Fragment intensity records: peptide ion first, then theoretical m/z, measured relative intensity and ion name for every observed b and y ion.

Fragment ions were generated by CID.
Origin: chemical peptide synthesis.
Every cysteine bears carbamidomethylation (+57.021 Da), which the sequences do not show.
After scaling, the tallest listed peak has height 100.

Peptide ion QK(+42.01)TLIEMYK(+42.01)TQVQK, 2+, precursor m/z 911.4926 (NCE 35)
275.171 3 y2
299.171 5 b2
374.240 8 y3
400.219 3 b3
502.298 12 y4
513.303 5 b4
534.281 1 y8^2
598.803 2 y9^2
603.346 34 y5
610.323 4 b9^2
626.387 12 b5
655.345 1 y10^2
660.847 1 b10^2
711.887 2 y11^2
724.876 1 b11^2
755.430 8 b6
762.411 2 y12^2
773.452 35 y6
774.411 10 b12^2
838.440 1 b13^2
847.463 3 y13^2
886.470 9 b7
936.515 41 y7
1049.534 9 b8
1067.555 42 y8
1196.598 100 y9
1219.639 13 b9
1309.682 33 y10
1320.687 8 b10
1422.766 11 y11
1448.745 7 b11
1523.814 21 y12
1547.814 9 b12
1675.872 5 b13

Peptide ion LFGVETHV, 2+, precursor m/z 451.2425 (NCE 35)
255.145 1 y2
261.160 31 b2
318.181 5 b3
356.193 4 y3
392.703 5 b7^2
394.701 5 y7^2
417.250 7 b4
485.235 15 y4
546.292 2 b5
584.304 4 y5
641.325 100 y6
784.399 3 b7
788.394 6 y7

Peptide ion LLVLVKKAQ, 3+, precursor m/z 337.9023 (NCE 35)
227.175 12 b2
287.190 1 y5^2
326.244 3 b3
343.732 3 y6^2
393.266 100 y7^2
439.328 1 b4
449.808 68 y8^2
474.303 2 y4
573.372 2 y5

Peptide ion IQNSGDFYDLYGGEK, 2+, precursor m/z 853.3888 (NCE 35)
242.150 3 b2
276.155 1 y2
333.177 2 y3
356.193 6 b3
390.198 19 y4
391.190 3 y7^2
443.225 4 b4
500.246 3 b5
553.262 26 y5
615.273 13 b6
632.280 2 y11^2
666.346 20 y6
732.818 13 y13^2
762.342 7 b7
781.373 37 y7
796.847 19 y14^2
925.405 7 b8
944.436 33 y8
1040.432 10 b9
1091.504 33 y9
1153.516 7 b10
1206.531 14 y10
1263.553 34 y11
1316.579 11 b11
1350.585 26 y12
1464.628 100 y13
1559.665 5 b14

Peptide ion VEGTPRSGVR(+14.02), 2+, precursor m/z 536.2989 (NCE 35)
189.135 12 y1
229.118 5 b2
286.140 2 b3
343.209 6 y6^2
345.224 2 y3
387.187 2 b4
393.733 3 y7^2
422.243 100 y8^2
432.257 6 y4
442.235 3 b9^2
484.240 2 b5
486.765 2 y9^2
640.341 2 b6
685.410 2 y6
784.395 1 b8
843.480 1 y8
883.463 19 b9

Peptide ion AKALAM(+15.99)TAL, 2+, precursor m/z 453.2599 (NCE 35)
132.102 13 y1
200.139 11 b2
203.139 7 y2
228.152 1 b5^2
271.176 4 b3
301.670 2 b6^2
304.187 49 y3
352.194 5 b7^2
384.261 52 b4
387.713 91 b8^2
417.741 1 y8^2
522.259 45 y5
602.333 44 b6
635.343 5 y6
703.381 18 b7
706.380 20 y7
774.418 100 b8

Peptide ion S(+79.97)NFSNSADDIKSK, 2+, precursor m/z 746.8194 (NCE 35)
234.145 26 y2
282.049 5 b2
353.193 4 y6^2
362.240 23 y3
388.711 6 y7^2
429.117 38 b3
432.227 3 y8^2
475.324 85 y4
489.249 4 y9^2
516.149 15 b4
532.765 35 y10^2
590.351 71 y5
606.299 96 y11^2
630.192 23 b5
663.320 100 y12^2
673.767 22 b12^2
705.378 39 y6
717.224 25 b6
776.415 33 y7
788.261 11 b7
863.447 66 y8
903.288 20 b8
977.490 36 y9
1018.315 14 b9
1064.522 89 y10
1131.399 13 b10
1211.590 7 y11
1259.494 6 b11
1346.526 2 b12

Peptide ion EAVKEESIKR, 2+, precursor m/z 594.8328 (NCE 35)
175.119 19 y1
201.087 12 b2
303.214 6 y2
445.259 69 y7^2
494.793 50 y8^2
503.330 25 y4
530.311 44 y9^2
557.293 6 b5
632.373 50 y5
686.336 6 b6
761.415 100 y6
886.452 6 b8
889.510 44 y7
1014.547 19 b9